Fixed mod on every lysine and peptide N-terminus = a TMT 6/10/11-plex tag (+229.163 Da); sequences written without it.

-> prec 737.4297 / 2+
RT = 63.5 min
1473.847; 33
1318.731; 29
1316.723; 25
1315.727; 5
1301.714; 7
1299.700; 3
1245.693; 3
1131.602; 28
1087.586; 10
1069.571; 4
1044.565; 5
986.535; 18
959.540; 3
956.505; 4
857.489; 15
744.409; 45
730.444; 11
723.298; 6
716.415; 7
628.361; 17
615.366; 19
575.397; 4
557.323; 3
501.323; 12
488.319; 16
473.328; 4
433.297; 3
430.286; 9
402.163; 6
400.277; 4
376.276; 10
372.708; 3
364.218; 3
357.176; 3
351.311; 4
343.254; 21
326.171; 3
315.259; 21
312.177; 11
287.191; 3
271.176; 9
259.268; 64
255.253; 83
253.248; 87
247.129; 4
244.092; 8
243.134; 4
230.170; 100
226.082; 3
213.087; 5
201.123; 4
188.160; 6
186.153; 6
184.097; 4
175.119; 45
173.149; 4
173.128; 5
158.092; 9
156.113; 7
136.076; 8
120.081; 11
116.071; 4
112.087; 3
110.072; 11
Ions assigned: 112.087 -> Imm-R-NH3; 158.092 -> y1-NH3; 175.119 -> y1; 230.170 -> tag ion; 271.176 -> y2-NH3; 315.259 -> a1; 343.254 -> b1; 357.176 -> internal NEL; 402.163 -> internal SANE; 430.286 -> b2; 473.328 -> a3; 488.319 -> y4; 501.323 -> b3; 615.366 -> b4; 716.415 -> a5; 730.444 -> y6; 744.409 -> b5; 857.489 -> b6; 956.505 -> y8-NH3; 986.535 -> b7; 1044.565 -> y9; 1069.571 -> b8-H2O; 1087.586 -> b8; 1131.602 -> y10; 1473.847 -> precursor
Candidates, best first:
1. ISANELETVLR, 99%
Backbone bonds with an ion: 9 of 10; Organism: Pisum sativum; Measured neutral mass: 1472.845 Da; Order not fixed by the main ion series: V9-L10

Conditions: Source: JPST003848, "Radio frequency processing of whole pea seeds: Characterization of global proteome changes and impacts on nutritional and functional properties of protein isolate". The sample was obtained from Lathyrus oleraceus subsp. oleraceus. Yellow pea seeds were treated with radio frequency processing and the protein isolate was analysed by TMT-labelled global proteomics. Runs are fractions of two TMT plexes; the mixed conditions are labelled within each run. Sample conditions: material: seed protein isolate. Digestion protease: trypsin. The measurements were made on Q Exactive.